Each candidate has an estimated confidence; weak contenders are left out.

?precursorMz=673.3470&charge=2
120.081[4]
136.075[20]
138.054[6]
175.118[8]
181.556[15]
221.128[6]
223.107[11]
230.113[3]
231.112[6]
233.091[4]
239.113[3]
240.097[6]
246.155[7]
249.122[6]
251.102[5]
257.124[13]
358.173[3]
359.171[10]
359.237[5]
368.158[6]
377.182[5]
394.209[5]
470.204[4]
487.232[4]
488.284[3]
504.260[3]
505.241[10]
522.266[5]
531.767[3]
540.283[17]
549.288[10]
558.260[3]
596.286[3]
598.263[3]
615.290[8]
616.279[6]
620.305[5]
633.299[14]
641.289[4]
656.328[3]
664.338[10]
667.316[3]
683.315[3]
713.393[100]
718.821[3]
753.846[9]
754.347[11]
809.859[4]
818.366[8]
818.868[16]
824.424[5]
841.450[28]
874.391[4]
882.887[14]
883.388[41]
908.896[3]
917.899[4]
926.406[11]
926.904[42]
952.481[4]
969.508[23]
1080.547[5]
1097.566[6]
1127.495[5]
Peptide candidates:
#1 FTQQQPQELAR | near certain, 99%
Molecular formula: C58H92N18O19 | Theoretical neutral mass: 1344.6786 Da | Cleavages seen: 8 of 10 | From protein: BTB/POZ domain-containing protein KCTD12 (Kctd12, Q6WVG3) | Species: Mus musculus | Measured neutral mass: 1344.679 Da | Peptide ends: one end was not made by the enzyme | Stretches of unproven order: F1-T2, P6-Q7
Fragment assignments: imm F = 120.081 | y_1 = 175.118 | a_2 = 221.128 | TQ internal = 230.113 | b_2-H2O = 231.112 | y_2 = 246.155 | b_2 = 249.122 | QQ internal = 257.124 | TQQ internal = 358.173 | b_3-H2O = 359.171 | y_3 = 359.237 | b_3 = 377.182 | b_4-H2O = 487.232 | y_4 = 488.284 | b_4 = 505.241 | y_9-H2O 2+ = 540.283 | y_9 2+ = 549.288 | b_5-H2O = 615.290 | b_5 = 633.299 | precursor-H2O 2+ = 664.338 | y_6 = 713.393 | y_7-NH3 = 824.424 | y_7 = 841.450 | y_8-NH3 = 952.481 | y_8 = 969.508 | y_9-NH3 = 1080.547 | y_9 = 1097.566

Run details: Sample from Mus musculus. Conditions of this sample: strain: immortalized bone-marrow-derived macrophages (iBMDM); material: cells; genotype: wild type; treatment: Pam3CSK4 priming then transfected Kdo2-lipid A (double stimulation); time: 6 h priming then 24 h transfection. The protease used was trypsin. Tandem mass spectra were obtained on LTQ Orbitrap Elite by means of HCD fragmentation.